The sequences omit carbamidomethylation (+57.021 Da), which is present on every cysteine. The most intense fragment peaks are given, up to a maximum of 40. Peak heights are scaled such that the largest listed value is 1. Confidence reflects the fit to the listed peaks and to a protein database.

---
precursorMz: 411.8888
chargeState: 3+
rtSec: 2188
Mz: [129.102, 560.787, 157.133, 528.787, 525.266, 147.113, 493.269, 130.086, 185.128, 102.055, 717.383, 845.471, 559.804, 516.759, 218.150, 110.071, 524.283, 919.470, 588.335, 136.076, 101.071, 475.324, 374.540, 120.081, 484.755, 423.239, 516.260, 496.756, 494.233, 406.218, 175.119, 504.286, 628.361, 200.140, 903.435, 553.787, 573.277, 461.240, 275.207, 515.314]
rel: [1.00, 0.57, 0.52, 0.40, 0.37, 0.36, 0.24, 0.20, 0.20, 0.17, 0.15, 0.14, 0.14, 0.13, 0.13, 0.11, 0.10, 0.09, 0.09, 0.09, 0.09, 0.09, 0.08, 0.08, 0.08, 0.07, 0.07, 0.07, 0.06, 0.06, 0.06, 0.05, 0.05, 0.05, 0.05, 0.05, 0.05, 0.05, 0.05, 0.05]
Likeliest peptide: LAGM[+15.9949]KEELQAK (almost certain, 99%)
Mods: oxidation on M4 | Calculated mass: 1232.6435 Da | Explained intensity: 78% | Backbone bonds with an ion: 8 of 10 | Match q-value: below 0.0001 | Precursor neutral mass: 1232.645 Da
Labelled peaks:
| m/z | ion |
|---|---|
| 129.102 | y1-H2O |
| 560.787 | y10^2 |
| 157.133 | a2 |
| 528.787 | y10-CH4SO^2 |
| 525.266 | y9^2 |
| 147.113 | y1 |
| 493.269 | y9-CH4SO^2 |
| 130.086 | y1-NH3 |
| 185.128 | b2 |
| 102.055 | E immonium |
| 717.383 | y6 |
| 845.471 | y7 |
| 516.759 | y9-NH3^2 |
| 218.150 | y2 |
| 588.335 | y5 |
| 101.071 | Q immonium |
| 423.239 | y7^2 |
| 516.260 | y9-H2O^2 |
| 496.756 | y8^2 |
| 200.140 | y2-H2O |

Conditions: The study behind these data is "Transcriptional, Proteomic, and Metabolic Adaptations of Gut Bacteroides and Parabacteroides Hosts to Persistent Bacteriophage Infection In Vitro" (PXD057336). Protein digestion was performed with trypsin. The fragmentation method was HCD, and the measurements were made on Orbitrap Exploris 480.